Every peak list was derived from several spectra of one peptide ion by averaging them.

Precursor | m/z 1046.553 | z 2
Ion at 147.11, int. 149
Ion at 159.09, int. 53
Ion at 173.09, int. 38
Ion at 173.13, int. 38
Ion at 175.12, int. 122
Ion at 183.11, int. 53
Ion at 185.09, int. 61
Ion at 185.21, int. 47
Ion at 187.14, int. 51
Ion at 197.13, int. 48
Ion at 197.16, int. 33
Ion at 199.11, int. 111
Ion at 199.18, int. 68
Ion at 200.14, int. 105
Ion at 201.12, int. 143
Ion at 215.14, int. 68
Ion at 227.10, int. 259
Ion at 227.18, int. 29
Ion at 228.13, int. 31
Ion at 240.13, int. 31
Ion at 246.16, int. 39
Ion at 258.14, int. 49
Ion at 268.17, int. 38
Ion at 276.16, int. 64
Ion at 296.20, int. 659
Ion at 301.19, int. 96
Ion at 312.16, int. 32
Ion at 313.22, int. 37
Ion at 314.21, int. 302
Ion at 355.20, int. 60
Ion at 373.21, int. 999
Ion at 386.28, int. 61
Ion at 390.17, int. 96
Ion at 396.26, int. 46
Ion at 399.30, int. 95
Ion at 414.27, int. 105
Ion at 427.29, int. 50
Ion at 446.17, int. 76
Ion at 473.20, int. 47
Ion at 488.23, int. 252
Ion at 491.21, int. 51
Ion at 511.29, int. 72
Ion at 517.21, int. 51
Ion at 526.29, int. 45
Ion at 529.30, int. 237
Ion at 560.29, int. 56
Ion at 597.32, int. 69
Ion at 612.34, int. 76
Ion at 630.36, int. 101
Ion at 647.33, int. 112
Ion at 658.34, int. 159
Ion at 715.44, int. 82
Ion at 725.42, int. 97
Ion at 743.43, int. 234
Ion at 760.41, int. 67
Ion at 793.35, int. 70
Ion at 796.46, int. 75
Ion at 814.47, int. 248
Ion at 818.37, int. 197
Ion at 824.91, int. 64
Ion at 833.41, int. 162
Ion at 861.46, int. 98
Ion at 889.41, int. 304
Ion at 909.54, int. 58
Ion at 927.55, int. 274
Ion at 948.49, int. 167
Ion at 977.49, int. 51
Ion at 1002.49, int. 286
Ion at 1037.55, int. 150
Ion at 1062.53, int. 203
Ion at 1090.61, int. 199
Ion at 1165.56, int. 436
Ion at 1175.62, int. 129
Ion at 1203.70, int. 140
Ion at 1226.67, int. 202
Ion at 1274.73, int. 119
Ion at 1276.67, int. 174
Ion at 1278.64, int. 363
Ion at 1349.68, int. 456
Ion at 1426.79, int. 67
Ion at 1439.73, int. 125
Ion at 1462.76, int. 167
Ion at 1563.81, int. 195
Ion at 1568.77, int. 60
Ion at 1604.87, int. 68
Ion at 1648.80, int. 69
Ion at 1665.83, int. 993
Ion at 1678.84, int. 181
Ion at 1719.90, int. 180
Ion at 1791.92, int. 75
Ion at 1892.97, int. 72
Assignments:
mz,ion
147.11,y(1) +K
276.16,y(2) +E
373.21,y(3) +P
488.23,y(4) +D
658.34,y(6) +GI
818.37,y(7) +C[+57.0215]
889.41,y(8) +A
1002.49,y(9) +L
1165.56,y(10) +Y
1278.64,y(11) +L
1349.68,y(12) +A
1462.76,y(13) +L
1563.81,y(14) +T
1678.84,y(15) +D
1791.92,y(16) +L
1892.97,y(17) +T
200.14,b(2) +KA
301.19,b(3) +T
414.27,b(4) +L
529.30,b(5) +D
743.43,b(7) +TL
814.47,b(8) +A
927.55,b(9) +L
1090.61,b(10) +Y
1203.70,b(11) +L
1274.73,b(12) +A
1604.87,b(15) +C[+57.0215]GI
1719.90,b(16) +D
258.14,y(2)-H2O
355.20,y(3)-H2O
183.11,b(2)-NH3
396.26,b(4)-H2O
511.29,b(5)-H2O
612.34,b(6)-H2O
725.42,b(7)-H2O
796.46,b(8)-H2O
909.54,b(9)-H2O
386.28,a(4)
715.44,a(7)
1037.55,parent-H2O(2+)
173.09,internal AT
187.14,internal TL-CO
197.13,internal TL-H2O
199.11,internal PE-CO
215.14,internal TL
227.10,internal PE
446.17,internal C[+57.0215]GID
First choice: KATLDTLALYLAC[+57.0215]GIDPEK, 99%
Modifications: carbamidomethylation on C13
Elemental formula: C93H154N22O30S
Monoisotopic mass: 2091.0922 Da
Cleavages seen: 16 of 18
Source protein: Tryptophan--tRNA ligase (trpS, P00954)
Position in protein: 58-76
Species: Escherichia coli

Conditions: Source species: Escherichia coli. Fragmentation was carried out by HCD.